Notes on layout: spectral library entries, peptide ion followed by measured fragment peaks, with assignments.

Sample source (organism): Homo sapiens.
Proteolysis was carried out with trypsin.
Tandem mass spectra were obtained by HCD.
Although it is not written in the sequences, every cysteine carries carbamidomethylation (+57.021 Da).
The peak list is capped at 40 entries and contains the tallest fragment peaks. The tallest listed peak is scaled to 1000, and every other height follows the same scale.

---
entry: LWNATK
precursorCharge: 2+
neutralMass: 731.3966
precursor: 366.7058
peakList:
- [110.071, 48]
- [113.107, 72]
- [120.081, 65]
- [129.103, 404, "y1-H2O"]
- [130.065, 63]
- [130.086, 156, "y1-NH3"]
- [132.081, 174]
- [136.076, 48]
- [141.102, 839]
- [147.113, 259, "y1"]
- [159.092, 322, "W immonium"]
- [170.061, 47]
- [175.119, 52]
- [184.017, 58]
- [186.088, 173, "internal NA"]
- [187.087, 389]
- [205.951, 61]
- [212.141, 50]
- [227.155, 51]
- [230.150, 214, "y2-H2O"]
- [247.962, 55]
- [248.161, 525, "y2"]
- [255.148, 49]
- [258.990, 67]
- [272.177, 436, "a2"]
- [274.187, 71]
- [284.103, 149]
- [287.134, 86, "internal NAT"]
- [300.171, 77, "b2"]
- [301.130, 201, "internal WN"]
- [306.957, 66]
- [319.197, 339, "y3"]
- [372.167, 79, "internal WNA"]
- [398.206, 63]
- [415.233, 61, "y4-H2O"]
- [416.214, 303, "y4-NH3"]
- [433.242, 1000, "y4"]
- [473.213, 53, "internal WNAT"]
- [602.293, 85, "y5-NH3"]
- [619.320, 924, "y5"]
Assignment confidence: 0.85
Also possible: IWNATK 0.15

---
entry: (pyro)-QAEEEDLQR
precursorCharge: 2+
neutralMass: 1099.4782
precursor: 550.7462
peakList:
- [102.055, 913, "E immonium"]
- [116.071, 70]
- [129.066, 63]
- [129.102, 185]
- [130.050, 208]
- [130.086, 133]
- [147.113, 132]
- [155.081, 560, "a2"]
- [158.092, 90, "y1-NH3"]
- [175.119, 798, "y1"]
- [183.076, 438, "b2"]
- [195.076, 132]
- [201.123, 79]
- [213.087, 171]
- [231.098, 93, "internal EE-CO"]
- [241.082, 725, "internal EE-H2O"]
- [245.077, 73, "internal ED"]
- [259.093, 314, "internal EE"]
- [284.124, 124, "a3"]
- [286.151, 323, "y2-NH3"]
- [288.203, 103]
- [303.178, 565, "y2"]
- [312.119, 269, "b3"]
- [324.119, 60]
- [352.114, 124]
- [356.109, 75]
- [370.126, 65]
- [399.235, 73, "y3-NH3"]
- [416.261, 780, "y3"]
- [449.130, 72]
- [467.141, 71]
- [514.261, 112, "y4-NH3"]
- [531.288, 883, "y4"]
- [642.321, 294, "y5-H2O"]
- [660.332, 1000, "y5"]
- [753.352, 129]
- [771.364, 317, "y6-H2O"]
- [789.374, 548, "y6"]
- [882.400, 105]
- [900.407, 123, "y7-H2O"]
Assignment confidence: 0.99